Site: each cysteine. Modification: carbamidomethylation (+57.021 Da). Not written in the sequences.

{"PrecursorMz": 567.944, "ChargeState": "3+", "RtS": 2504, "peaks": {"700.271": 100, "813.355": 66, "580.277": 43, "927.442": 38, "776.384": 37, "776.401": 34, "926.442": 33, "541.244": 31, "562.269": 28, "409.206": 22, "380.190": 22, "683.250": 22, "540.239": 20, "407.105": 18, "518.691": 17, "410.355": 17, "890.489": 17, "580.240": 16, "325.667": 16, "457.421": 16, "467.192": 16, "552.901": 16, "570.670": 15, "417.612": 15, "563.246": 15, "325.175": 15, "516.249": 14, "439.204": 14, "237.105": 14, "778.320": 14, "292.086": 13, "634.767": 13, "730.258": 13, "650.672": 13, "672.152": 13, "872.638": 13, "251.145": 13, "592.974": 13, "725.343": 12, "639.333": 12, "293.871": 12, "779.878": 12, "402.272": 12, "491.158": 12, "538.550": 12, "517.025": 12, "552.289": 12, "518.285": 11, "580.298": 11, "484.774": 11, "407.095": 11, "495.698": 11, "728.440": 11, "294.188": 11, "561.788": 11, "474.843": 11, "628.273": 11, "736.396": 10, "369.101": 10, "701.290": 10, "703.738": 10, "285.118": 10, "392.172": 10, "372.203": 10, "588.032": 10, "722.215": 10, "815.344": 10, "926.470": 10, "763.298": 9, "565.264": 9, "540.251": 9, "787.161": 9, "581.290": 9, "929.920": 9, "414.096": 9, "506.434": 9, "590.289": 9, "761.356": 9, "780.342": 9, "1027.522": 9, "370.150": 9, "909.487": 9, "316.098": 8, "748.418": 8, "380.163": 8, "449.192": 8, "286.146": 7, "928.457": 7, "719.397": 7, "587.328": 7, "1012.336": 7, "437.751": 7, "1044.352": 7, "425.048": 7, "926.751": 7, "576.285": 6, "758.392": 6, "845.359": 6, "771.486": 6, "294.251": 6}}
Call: LHQNSPVLICMDFK
Assignment confidence: 90%
Modified residues: only the fixed ones; Elemental formula: C75H120N20O21S2; Share of listed intensity explained: 35%; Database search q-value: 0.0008; Observed mass: 1700.810 Da; Order not shown by the fragments: L1-H2, Q3-S5, P6-V7, D12-K14
Fragment ions: 700.27 is y5, 813.36 is y6, 580.28 is b5, 927.44 is y7 isotope, 776.40 is b7, 926.44 is y7, 562.27 is p-NH3+++, 409.21 is y3, 380.19 is b7-NH3++, 683.25 is y5-NH3, 407.11 is int. CMD, 563.25 is b5-NH3, 251.15 is b2, 552.29 is a5, 561.79 is y9++, 392.17 is y3-NH3, 540.25 is y4, 380.16 is int. HQN, 758.39 is b7-H2O

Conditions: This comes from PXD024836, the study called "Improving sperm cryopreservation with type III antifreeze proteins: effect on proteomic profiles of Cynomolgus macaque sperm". Washed sperm were sonicated in lysis buffer, and protein was quantified by BCA and digested with trypsin. Peptides were separated on a 25 cm C18 column with a nanoElute UHPLC and analysed label-free on a timsTOF Pro in PASEF mode. The sample: organism: Macaca fascicularis; material: sperm. Cleavage enzyme: trypsin. The measurements were made on timsTOF Pro.